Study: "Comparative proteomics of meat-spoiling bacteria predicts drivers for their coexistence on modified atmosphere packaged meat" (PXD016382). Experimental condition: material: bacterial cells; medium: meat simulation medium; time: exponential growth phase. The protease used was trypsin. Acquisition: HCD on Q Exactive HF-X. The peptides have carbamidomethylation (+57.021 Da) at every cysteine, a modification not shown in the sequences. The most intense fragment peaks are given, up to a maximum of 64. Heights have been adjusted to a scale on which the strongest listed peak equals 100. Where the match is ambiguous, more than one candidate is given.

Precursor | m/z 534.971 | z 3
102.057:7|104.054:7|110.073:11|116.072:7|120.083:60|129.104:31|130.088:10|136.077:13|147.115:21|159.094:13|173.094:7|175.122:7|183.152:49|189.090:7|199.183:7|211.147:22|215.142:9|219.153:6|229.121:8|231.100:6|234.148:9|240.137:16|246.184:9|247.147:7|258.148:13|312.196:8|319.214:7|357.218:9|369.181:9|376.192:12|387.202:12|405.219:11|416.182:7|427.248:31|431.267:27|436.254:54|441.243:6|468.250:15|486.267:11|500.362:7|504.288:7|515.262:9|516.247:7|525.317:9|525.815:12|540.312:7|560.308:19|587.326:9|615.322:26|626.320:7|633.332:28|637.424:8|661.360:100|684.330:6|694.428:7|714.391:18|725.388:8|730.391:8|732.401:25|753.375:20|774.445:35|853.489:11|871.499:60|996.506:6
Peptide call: EKEVFVPLTEGQVK (0.99)
Intensity explained: 73%
Bonds covered: 9 of 13
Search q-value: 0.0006
Source protein: Cysteine--tRNA ligase (cysS, A0AAW9JV84)
Protein's organism: Carnobacterium maltaromaticum
Measured neutral mass: 1601.891 Da
Residues whose order the peaks leave open: E1-K2, E3-F5, G11-Q12
What each peak is: {"a1": 102.057, "imm F": 120.083, "y1-18": 129.104, "y1-17": 130.088, "y1": 147.115, "internal PL-28": 183.152, "internal PL": 211.147, "internal LT": 215.142, "internal VF-28": 219.153, "internal EV": 229.121, "internal TE": 231.100, "b2-18": 240.137, "y2": 246.184, "internal VF": 247.147, "b2": 258.148, "internal PLT": 312.196, "y3-17": 357.218, "b3-18": 369.181, "internal EVF": 376.192, "internal TEGQ": 416.182, "y8-18^2": 427.248, "y4": 431.267, "y8^2": 436.254, "internal PLTE": 441.243, "b4-18": 468.250, "internal KEVF": 504.288, "y5": 560.308, "internal PLTEGQ": 626.320, "b5": 633.332, "y6": 661.360, "b6-18": 714.391, "b6": 732.401, "y7": 774.445, "y8-18": 853.489, "y8": 871.499}